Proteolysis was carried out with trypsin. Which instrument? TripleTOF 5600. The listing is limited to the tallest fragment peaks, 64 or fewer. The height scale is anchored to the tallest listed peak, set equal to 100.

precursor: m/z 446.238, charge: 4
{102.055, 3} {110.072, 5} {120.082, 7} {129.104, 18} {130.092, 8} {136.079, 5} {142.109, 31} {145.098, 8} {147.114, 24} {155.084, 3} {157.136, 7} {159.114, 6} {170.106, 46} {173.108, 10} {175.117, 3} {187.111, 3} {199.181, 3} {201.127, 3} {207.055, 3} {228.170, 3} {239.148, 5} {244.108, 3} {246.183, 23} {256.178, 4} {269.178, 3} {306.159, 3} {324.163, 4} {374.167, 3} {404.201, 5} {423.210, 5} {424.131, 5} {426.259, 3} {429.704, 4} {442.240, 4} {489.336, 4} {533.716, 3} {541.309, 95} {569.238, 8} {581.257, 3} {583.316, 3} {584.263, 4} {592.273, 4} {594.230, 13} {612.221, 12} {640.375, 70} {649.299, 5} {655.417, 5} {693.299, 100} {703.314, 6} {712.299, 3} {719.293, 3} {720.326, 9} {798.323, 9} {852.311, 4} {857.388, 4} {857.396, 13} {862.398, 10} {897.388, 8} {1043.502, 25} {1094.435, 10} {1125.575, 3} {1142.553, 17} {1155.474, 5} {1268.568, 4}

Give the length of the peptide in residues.
The peptide is 16 residues long.

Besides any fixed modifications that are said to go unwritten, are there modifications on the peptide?
Yep: carbamidomethylation on C12.

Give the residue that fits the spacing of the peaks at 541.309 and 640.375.
The gap amounts to 99.066; the matching residue is valine (V) at residue mass 99.068.

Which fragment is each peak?
imm(H) = 110.07, y1-H2O+ = 129.10, y1+ = 147.11, y2-H2O+ = 228.17, b2-NH3+ = 239.15, y2+ = 246.18, b2+ = 256.18, internal RLGD = 442.24, b5+ = 541.31, y5+ = 592.27, b6+ = 640.38, y6-NH3+ = 703.31, y6+ = 720.33, y7+ = 857.40, y9+ = 1043.50, y10+ = 1142.55

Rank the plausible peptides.
* VRLGDVVSVHQC[Carbamidomethyl]ADVK - very strong

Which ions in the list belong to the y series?
y1, y2, y5, y6, y7, y9 and y10.